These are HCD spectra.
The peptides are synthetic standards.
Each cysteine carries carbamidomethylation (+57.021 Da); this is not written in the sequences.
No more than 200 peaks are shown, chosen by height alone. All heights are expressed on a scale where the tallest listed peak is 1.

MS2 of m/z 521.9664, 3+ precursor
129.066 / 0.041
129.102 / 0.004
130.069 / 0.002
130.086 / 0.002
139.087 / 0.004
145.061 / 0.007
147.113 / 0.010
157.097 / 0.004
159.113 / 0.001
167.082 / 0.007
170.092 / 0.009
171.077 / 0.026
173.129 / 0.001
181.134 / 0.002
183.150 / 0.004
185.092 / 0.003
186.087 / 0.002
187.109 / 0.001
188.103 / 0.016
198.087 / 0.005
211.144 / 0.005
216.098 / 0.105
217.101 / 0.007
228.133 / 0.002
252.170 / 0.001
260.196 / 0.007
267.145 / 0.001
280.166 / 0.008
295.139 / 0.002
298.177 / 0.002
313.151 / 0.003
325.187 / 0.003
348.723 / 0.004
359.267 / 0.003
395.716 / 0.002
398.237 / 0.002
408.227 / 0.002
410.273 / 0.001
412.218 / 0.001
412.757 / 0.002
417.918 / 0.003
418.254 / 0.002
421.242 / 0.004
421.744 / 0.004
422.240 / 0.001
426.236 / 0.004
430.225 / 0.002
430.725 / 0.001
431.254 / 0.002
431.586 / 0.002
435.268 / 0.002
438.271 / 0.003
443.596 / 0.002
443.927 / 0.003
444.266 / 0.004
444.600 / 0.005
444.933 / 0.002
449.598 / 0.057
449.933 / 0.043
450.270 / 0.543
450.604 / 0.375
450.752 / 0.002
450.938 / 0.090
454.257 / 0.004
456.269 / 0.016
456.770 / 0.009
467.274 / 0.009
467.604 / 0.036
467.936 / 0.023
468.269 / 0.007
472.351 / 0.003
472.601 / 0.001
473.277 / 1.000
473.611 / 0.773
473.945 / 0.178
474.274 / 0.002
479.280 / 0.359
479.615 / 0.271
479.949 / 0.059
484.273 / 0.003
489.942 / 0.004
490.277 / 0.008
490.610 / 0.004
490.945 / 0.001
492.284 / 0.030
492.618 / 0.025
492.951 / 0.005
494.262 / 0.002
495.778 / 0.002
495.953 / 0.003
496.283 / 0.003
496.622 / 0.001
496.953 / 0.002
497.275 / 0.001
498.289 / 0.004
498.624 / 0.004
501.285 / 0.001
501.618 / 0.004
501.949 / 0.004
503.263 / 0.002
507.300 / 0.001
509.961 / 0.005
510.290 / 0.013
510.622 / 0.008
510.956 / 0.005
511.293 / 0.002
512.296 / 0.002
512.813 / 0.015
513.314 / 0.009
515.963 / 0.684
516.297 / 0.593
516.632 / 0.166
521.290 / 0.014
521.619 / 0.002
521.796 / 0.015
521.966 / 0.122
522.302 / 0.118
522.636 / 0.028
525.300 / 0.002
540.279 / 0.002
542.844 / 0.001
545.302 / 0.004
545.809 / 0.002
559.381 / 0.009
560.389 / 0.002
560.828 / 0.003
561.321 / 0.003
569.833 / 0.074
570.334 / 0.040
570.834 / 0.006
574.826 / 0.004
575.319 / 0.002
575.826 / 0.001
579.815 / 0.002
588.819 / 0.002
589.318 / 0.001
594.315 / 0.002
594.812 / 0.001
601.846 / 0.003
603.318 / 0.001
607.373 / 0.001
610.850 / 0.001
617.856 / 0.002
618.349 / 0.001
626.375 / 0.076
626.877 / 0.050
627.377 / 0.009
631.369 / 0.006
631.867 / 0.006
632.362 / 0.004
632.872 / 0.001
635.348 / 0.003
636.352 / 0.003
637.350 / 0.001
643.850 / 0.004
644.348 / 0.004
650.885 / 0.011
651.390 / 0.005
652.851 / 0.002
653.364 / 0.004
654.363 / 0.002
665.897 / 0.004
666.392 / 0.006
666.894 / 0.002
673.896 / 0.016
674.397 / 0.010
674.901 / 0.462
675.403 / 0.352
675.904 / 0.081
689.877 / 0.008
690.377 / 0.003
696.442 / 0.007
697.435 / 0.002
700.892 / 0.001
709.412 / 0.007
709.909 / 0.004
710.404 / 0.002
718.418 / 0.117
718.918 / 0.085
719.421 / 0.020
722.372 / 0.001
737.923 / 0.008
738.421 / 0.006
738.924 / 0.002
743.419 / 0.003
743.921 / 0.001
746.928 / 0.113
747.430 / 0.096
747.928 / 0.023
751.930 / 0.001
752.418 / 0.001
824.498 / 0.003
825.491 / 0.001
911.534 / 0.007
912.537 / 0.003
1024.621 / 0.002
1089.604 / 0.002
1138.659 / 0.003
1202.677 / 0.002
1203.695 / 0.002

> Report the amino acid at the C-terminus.
Lysine, written K.

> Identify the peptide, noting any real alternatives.
1) AGSPINLSQHSLVIK: 99%

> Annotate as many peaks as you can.
- b_2, 129.066
- y_1-18, 129.102
- b_2 13C, 130.069
- y_1-17, 130.086
- int(GS), 145.061
- y_1, 147.113
- int(SP-28), 157.097
- int(SP-18), 167.082
- int(PI-28), 183.150
- int(SP), 185.092
- a_3, 188.103
- b_3-18, 198.087
- int(PI), 211.144
- b_3, 216.098
- b_3 13C, 217.101
- int(IN), 228.133
- y_2, 260.196
- int(SPI-18), 280.166
- b_4-18, 295.139
- int(SPI), 298.177
- b_4, 313.151
- int(PIN), 325.187
- y_6^2, 348.723
- y_3, 359.267
- a_5, 398.237
- b_5-18, 408.227
- int(SPIN), 412.218
- y_7^2, 412.757
- b_5, 426.236
- int(PINL), 438.271
- y_12^3, 450.270
- y_12^3 13C, 450.604
- y_12^3 13C2, 450.938
- y_8^2, 456.269
- y_8^2 13C, 456.770
- y_4, 472.351
- y_13^3, 479.280
- y_13^3 13C, 479.615
- y_13^3 13C2, 479.949
- y_14^3, 498.289
- y_14^3 13C, 498.624
- b_10^2, 503.263
- y_9^2, 512.813
- y_9^2 13C, 513.314
- prec-18^3, 515.963
- prec-18^3 13C, 516.297
- prec-18^3 13C2, 516.632
- prec^3, 521.966
- prec^3 13C, 522.302
- prec^3 13C2, 522.636
- int(PINLS), 525.300
- b_6, 540.279
- y_5, 559.381
- y_5 13C, 560.389
- y_10-18^2, 560.828
- y_10-17^2, 561.321
- y_10^2, 569.833
- y_10^2 13C, 570.334
- y_10^2 13C2, 570.834
- b_12-18^2, 594.315
- b_12-18^2 13C, 594.812
- b_12^2, 603.318
- y_11-17^2, 617.856
- y_11^2, 626.375
- y_11^2 13C, 626.877
- y_11^2 13C2, 627.377
- b_7-18, 635.348
- b_13-18^2, 643.850
- b_13-18^2 13C, 644.348
- b_13^2, 652.851
- b_7, 653.364
- b_7 13C, 654.363
- y_12-18^2, 665.897
- y_12-17^2, 666.392
- y_12-17^2 13C, 666.894
- y_12^2, 674.901
- y_12^2 13C, 675.403
- y_12^2 13C2, 675.904
- y_6, 696.442
- y_13-18^2, 709.412
- y_13-18^2 13C, 709.909
- y_13-18^2 13C2, 710.404
- y_13^2, 718.418
- y_13^2 13C, 718.918
- y_13^2 13C2, 719.421
- y_14-18^2, 737.923
- y_14-18^2 13C, 738.421
- y_14-18^2 13C2, 738.924
- y_14^2, 746.928
- y_14^2 13C, 747.430
- y_14^2 13C2, 747.928
- y_7, 824.498
- y_8, 911.534
- y_8 13C, 912.537
- y_9, 1024.621
- y_10, 1138.659